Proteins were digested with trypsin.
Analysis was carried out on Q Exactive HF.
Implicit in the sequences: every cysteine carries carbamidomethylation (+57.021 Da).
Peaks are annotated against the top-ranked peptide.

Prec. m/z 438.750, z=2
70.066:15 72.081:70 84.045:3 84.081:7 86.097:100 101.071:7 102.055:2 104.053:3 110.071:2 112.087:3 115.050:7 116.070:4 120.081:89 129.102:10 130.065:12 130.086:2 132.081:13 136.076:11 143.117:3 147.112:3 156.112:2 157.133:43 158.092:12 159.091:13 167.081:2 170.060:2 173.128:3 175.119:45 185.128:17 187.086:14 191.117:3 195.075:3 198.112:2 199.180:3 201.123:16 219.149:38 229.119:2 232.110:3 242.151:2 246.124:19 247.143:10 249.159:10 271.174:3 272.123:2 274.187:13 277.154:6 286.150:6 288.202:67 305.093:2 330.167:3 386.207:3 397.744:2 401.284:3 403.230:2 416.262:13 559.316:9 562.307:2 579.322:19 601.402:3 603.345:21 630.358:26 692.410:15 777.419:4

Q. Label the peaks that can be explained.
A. 175.12 y1, 288.20 y2, 403.23 y3, 559.32 y5, 630.36 y6, 777.42 y7, 247.14 b2, 158.09 y1-NH3, 271.17 y2-NH3, 386.21 y3-NH3, 219.15 a2, 201.12 int DL-CO, 229.12 int DL, 272.12 int GVD, 72.08 imm(V), 86.10 imm(L/I), 112.09 imm(R-NH3), 120.08 imm(F)

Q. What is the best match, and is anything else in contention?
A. VFAGVDLR
Confidence in the match: very high, 98%
Runners-up: -

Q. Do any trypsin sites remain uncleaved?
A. No, none.

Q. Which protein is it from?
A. Succinate dehydrogenase flavoprotein subunit (SAMN04488557_3287, A0A1I7NSN5, Hyphomicrobium facile), residues 357 to 364 (not unique: other genes encoding it, 1).

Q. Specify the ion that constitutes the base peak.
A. mz=86.097; ion=imm(L/I); description=the immonium ion of leucine or isoleucine